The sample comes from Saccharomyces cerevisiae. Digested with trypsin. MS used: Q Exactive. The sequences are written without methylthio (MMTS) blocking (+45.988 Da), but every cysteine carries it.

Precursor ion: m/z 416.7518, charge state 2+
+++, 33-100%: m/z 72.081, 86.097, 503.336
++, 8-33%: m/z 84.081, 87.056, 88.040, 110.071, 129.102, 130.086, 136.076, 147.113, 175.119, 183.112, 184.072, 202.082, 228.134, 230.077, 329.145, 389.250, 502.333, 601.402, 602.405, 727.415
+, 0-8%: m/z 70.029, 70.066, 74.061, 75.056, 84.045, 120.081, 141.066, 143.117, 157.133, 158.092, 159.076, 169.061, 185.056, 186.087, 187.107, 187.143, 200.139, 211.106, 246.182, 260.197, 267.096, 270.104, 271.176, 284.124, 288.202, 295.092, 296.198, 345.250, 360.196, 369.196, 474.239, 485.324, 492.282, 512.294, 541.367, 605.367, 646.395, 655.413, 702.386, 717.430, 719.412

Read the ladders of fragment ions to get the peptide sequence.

Precursor neutral mass is 831.489 Da (m/z 416.7518, charge state 2+).

y series, read from the C-terminus, starting from water plus a proton (19.018):
y1 147.113: +128.095 = K
y2 246.182: +99.069 = V
y3 345.250: +99.068 = V
y4 492.282: +147.032 = M(+15.99)
y5 605.367: +113.085 = L/I
y6 719.412: +114.045 = N
Last y ion to MH+: 113.08 = L/I

Sequence matched: LNIM[Oxidation]VVK (theoretical mass 831.489 Da). These steps cannot tell L from I.

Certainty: confident
Peak labels:
147.113  y1
246.182  y2
345.250  y3
492.282  y4
605.367  y5
719.412  y6
228.134  b2
129.102  y1-H2O
130.086  y1-NH3
541.367  y5-CH4SO
655.413  y6-CH4SO
702.386  y6-NH3
211.106  b2-NH3
200.139  a2
360.196  internal-IM[Oxidation]V
474.239  internal-NIM[Oxidation]V
72.081  immonium V
84.081  immonium K-NH3
86.097  immonium L/I
87.056  immonium N